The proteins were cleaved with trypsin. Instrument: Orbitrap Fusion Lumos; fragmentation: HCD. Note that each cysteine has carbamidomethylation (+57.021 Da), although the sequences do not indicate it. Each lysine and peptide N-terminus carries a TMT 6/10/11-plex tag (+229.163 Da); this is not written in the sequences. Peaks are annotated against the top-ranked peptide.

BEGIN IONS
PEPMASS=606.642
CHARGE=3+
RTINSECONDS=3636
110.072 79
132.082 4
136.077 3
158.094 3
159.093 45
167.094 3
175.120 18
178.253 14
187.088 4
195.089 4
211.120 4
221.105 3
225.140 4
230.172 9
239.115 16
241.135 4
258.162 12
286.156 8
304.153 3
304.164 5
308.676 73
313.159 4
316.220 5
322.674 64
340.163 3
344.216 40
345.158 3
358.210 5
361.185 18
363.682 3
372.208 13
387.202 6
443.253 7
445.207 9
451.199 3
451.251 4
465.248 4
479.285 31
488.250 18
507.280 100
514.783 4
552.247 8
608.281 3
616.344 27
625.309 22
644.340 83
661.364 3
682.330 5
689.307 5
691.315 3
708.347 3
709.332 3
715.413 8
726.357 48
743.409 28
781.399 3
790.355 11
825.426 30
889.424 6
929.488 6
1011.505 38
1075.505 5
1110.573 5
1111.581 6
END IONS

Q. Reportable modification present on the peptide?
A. Yes: oxidation on M10.

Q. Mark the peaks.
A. [(507.280, "b2"), (644.340, "b3"), (110.072, "H immonium"), (322.674, "b3++"), (726.357, "y6-CH4SO"), (159.093, "W immonium"), (344.216, "b1"), (1011.505, "y8-CH4SO"), (479.285, "a2"), (825.426, "y7-CH4SO"), (743.409, "b4"), (616.344, "a3"), (625.309, "y5-CH4SO"), (175.120, "y1"), (488.250, "y4-CH4SO"), (239.115, "int(TH)"), (372.208, "b4++"), (790.355, "y6"), (230.172, "cleaved tag"), (552.247, "y4"), (715.413, "a4"), (286.156, "y2-H2O"), (387.202, "y3-CH4SO"), (889.424, "y7"), (1111.581, "y9-CH4SO isotope"), (929.488, "b5"), (1075.505, "y8"), (304.164, "y2"), (1110.573, "y9-CH4SO"), (316.220, "a1"), (689.307, "y5"), (211.120, "int(TH-CO)"), (313.159, "y5-CH4SO++"), (514.783, "b6++"), (465.248, "b5++"), (340.163, "int(THT)"), (345.158, "y5++"), (136.077, "Y immonium"), (221.105, "int(TH-H2O)"), (158.094, "y1-NH3"), (451.199, "y3")]

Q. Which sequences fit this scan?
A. NYHVWVTHTM[Oxidation]ER (confidence 0.99)

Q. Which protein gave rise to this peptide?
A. 4-diphosphocytidyl-2-C-methyl-D-erythritol kinase (ispE, B8FY51), residues 274 to 285.

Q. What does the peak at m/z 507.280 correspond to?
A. The signal at m/z 507.280 is annotated b2: the first 2 residues (NY), charge 1+.

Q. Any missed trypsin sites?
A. No, none.